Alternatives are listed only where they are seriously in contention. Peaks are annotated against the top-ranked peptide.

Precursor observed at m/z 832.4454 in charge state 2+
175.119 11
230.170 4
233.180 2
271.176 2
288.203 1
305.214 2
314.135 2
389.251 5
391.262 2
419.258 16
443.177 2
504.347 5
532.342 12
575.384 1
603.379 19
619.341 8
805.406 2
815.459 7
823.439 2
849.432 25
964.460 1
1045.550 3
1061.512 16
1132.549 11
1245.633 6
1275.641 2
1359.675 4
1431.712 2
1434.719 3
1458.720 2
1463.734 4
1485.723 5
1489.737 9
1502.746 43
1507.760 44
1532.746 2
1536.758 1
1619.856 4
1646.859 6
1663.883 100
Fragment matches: 175.12 [y_1]; 271.18 [y_2-NH3]; 288.20 [y_2]; 305.21 [tag ion]; 314.14 [internal-PDT]; 389.25 [y_3]; 391.26 [a_1]; 419.26 [b_1]; 443.18 [internal-PDTE]; 504.35 [a_2]; 532.34 [b_2]; 575.38 [a_3]; 603.38 [b_3]; 619.34 [y_5]; 815.46 [b_5]; 823.44 [p-H2O^2+]; 849.43 [y_7]; 964.46 [y_8]; 1045.55 [b_7]; 1061.51 [y_9]; 1132.55 [y_10]; 1245.63 [y_11]; 1275.64 [b_9]; 1663.88 [p]
Match: (tmtpro)-NIAPDTETETIR
Conf.: 0.99
Mods: a TMTpro tag on the N-terminus; Elemental formula: C64[13C]7H119N17[15N]2O26; Theoretical neutral mass: 1662.8749 Da; Error: +0.8 ppm; Protein match: Alpha-2-macroglobulin-like (LOC103050261, A0A9F5JDR1); Taxon: Python bivittatus; Residues the ladder does not order: T6-E7, T8-E9

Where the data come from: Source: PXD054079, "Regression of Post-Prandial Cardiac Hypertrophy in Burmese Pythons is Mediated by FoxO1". The sample is from Python bivittatus. Sample conditions: material: heart ventricle tissue; mixed: pooled feeding timepoints (TMT multiplex). The peptides come from proteins digested with trypsin. The peptides were measured on Q Exactive HF-X. The peak lists were processed by MaxQuant, which moves fragments of known charge to their 1+ m/z.